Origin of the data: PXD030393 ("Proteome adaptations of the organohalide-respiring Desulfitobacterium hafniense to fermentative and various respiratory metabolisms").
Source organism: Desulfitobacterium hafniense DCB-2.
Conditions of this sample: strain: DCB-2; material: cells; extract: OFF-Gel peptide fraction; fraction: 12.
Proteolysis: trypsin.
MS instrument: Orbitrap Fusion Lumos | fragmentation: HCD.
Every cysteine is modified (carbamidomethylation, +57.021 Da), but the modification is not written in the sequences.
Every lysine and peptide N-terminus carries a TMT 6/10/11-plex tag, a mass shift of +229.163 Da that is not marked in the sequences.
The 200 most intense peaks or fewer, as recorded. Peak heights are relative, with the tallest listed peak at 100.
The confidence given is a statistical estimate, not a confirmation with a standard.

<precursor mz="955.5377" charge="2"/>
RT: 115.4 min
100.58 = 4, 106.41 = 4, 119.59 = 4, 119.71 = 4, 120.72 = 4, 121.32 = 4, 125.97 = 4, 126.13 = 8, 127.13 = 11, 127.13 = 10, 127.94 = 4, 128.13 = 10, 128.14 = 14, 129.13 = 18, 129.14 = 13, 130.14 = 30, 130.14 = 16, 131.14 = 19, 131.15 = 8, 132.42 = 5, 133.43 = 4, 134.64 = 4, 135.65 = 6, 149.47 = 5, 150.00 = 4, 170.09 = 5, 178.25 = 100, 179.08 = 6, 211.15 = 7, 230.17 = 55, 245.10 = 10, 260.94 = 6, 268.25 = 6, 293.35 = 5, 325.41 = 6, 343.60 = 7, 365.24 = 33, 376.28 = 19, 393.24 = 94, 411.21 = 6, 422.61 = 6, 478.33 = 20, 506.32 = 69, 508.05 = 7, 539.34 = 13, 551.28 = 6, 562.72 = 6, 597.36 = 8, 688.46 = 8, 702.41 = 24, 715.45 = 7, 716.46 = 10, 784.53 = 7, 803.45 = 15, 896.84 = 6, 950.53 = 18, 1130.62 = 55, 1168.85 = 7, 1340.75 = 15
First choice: YIPIPM[Oxidation]FTYYK
ID confidence: 85%
Other candidates: YIPIP[Oxidation]MFTYYK [10%]
Localization is not certain.
Calculated mass: 1909.0465 Da
Precursor mass error: +7.5 ppm
Matched intensity: 70%
Bonds covered: 8 of 10
Stretches of unproven order: P3-I4, P5-M6
Interpreted peaks for the leading candidate: b1 = 393.24; b2 = 506.32; tag ion = 230.17; y7-CH4SO = 1130.62; a1 = 365.24; reporter ion = 130.14; y3 = 702.41; a2 = 478.33; reporter ion = 131.14; y1 = 376.28; reporter ion = 129.13; y5 = 950.53; reporter ion = 130.14; y4 = 803.45; y9-CH4SO = 1340.75; reporter ion = 128.14; reporter ion = 129.14; y2 = 539.34; reporter ion = 127.13; reporter ion = 128.13; reporter ion = 127.13; internal-PM[Oxidation] = 245.10; b4 = 716.46; reporter ion = 131.15; reporter ion = 126.13; a4 = 688.46; internal-IP = 211.15